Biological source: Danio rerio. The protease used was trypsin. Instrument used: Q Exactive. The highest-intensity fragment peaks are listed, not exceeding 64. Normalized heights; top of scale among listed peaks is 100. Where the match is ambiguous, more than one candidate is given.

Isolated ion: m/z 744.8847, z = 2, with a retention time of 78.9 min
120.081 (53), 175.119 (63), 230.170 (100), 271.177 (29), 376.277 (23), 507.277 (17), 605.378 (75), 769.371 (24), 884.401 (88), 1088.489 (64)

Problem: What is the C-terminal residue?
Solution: R, arginine.

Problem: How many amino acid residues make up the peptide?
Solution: The peptide has 11 residues.

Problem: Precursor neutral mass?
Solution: Neutral mass: 1487.755 Da; formula: (m/z − 1.00728) × 2.

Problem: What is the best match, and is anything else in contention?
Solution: {"[TMT6plex]-GGYFDDFGIIR": "99%"}

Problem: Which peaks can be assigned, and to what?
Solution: 120.081: imm. F; 175.119: y1; 230.170: tag ion; 271.177: y2-NH3; 507.277: b3; 605.378: y5; 769.371: b5; 884.401: b6; 1088.489: b8